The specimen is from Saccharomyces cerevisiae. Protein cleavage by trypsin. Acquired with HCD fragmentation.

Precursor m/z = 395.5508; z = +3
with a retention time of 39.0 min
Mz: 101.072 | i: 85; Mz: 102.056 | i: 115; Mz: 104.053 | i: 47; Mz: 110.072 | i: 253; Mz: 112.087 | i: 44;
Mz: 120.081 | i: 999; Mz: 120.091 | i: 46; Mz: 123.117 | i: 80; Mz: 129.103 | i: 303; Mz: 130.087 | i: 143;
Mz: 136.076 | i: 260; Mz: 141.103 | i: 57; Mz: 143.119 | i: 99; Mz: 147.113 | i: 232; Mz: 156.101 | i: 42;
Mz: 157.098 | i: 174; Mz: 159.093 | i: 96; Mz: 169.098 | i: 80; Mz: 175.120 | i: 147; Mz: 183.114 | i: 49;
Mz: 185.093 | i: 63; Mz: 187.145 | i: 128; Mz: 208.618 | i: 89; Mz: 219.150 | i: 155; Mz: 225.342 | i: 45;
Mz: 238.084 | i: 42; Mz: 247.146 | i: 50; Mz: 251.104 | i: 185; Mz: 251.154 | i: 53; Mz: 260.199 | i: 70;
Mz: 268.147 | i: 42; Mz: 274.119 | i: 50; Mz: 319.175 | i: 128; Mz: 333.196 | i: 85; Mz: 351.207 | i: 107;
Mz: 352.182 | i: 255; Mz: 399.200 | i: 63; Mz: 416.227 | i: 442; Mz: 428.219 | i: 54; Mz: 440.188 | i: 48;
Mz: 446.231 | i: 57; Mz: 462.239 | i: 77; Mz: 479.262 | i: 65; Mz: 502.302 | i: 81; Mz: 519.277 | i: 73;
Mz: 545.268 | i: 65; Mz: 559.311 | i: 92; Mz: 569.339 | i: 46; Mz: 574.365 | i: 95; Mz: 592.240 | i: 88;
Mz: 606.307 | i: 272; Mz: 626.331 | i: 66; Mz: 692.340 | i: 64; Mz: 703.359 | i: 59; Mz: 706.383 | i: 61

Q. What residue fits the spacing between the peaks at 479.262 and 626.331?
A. The gap comes to 147.069. The residue that fits is phenylalanine (F), residue mass 147.068.

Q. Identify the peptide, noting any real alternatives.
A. KETSLFQGFK
Estimated probability: 0.99
Alternatives: nothing close

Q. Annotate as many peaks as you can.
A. y1 147.11, y3 351.21, y4 479.26, y5 626.33, b4 446.23, b5 559.31, b6 706.38, y1-H2O 129.10, y1-NH3 130.09, y3-H2O 333.20, y4-NH3 462.24, b4-H2O 428.22, immonium Q 101.07, immonium E 102.06, immonium F 120.08

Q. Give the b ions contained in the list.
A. b4, b5 and b6.